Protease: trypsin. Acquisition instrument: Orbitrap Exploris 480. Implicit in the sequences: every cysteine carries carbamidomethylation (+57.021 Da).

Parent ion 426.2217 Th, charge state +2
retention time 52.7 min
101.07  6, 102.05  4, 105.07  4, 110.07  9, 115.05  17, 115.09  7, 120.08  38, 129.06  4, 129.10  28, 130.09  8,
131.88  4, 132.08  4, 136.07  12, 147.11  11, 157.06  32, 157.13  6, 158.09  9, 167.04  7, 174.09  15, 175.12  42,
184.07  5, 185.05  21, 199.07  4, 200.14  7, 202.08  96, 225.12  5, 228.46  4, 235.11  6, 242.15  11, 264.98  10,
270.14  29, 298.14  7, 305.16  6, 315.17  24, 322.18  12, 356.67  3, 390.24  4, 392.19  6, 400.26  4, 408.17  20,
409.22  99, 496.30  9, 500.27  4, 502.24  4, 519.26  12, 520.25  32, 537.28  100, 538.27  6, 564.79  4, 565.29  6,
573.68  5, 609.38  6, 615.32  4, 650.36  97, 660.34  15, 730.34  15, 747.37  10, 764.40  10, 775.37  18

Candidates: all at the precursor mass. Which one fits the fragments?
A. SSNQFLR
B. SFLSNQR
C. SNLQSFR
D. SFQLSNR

C.

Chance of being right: 99%
Fragment ions:
m/z 175.12: y1
m/z 322.18: y2
m/z 409.22: y3
m/z 537.28: y4
m/z 650.36: y5
m/z 764.40: y6
m/z 202.08: b2
m/z 315.17: b3
m/z 158.09: y1-NH3
m/z 305.16: y2-NH3
m/z 392.19: y3-NH3
m/z 519.26: y4-H2O
m/z 520.25: y4-NH3
m/z 184.07: b2-H2O
m/z 185.05: b2-NH3
m/z 298.14: b3-NH3
m/z 174.09: a2
m/z 235.11: internal SF
m/z 242.15: internal LQ
m/z 101.07: immonium Q
m/z 120.08: immonium F